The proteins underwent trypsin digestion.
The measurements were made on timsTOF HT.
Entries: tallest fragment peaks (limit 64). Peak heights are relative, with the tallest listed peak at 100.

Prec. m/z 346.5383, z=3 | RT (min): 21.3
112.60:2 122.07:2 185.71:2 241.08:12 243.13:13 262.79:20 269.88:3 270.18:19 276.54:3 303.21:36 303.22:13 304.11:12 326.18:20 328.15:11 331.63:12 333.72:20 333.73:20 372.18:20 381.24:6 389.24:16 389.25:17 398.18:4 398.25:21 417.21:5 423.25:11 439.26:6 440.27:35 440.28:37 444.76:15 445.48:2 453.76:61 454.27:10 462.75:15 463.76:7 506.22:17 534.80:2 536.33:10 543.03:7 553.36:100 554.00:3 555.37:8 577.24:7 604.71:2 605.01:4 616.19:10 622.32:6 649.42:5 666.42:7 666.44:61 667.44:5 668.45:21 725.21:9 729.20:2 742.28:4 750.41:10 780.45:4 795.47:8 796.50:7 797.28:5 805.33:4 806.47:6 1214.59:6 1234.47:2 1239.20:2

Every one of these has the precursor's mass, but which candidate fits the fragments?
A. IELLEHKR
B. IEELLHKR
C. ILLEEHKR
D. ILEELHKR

B, which is IEELLHKR. Matched b and y ions by option: 5 for A, 9 for B, 2 for C and 3 for D.

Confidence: 0.99
Labelled peaks: 303.21 y2, 440.28 y3, 553.36 y4, 666.44 y5, 333.73 y5^2+, 795.47 y6, 398.25 y6^2+, 243.13 b2, 372.18 b3, 423.25 y3-NH3, 536.33 y4-NH3, 649.42 y5-NH3, 389.24 y6-H2O^2+, 453.76 y7-H2O^2+